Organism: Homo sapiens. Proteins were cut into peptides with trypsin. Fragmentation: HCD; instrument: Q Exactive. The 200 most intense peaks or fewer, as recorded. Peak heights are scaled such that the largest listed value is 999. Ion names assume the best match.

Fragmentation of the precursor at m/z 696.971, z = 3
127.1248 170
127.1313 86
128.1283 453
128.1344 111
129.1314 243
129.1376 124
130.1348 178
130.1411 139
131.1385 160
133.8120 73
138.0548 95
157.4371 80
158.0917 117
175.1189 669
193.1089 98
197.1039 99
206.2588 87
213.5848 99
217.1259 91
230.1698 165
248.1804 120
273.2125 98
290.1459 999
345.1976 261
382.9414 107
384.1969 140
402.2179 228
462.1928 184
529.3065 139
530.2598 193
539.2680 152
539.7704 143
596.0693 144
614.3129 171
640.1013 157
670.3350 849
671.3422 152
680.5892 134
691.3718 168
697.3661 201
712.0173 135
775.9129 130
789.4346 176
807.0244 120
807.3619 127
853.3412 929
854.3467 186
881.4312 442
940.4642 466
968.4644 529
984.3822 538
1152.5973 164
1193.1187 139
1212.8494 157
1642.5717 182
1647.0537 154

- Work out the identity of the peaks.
  175.1189: y1, 290.1459: y2, 462.1928: y4, 853.3412: y8, 984.3822: y9, 345.1976: b1, 402.2179: b2, 670.3350: b6, 881.4312: b9, 968.4644: b10, 158.0917: y1-NH3, 940.4642: a10, 230.1698: cleaved tag, 127.1248: tag reporter, 127.1313: tag reporter, 128.1283: tag reporter, 128.1344: tag reporter, 129.1314: tag reporter, 129.1376: tag reporter, 130.1348: tag reporter, 130.1411: tag reporter, 131.1385: tag reporter, 671.3422: b6 isotope, 854.3467: y8 isotope

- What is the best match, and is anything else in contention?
  [TMT6plex]-DGPGGGPGGSHMGGNYGDDR, probability 0.99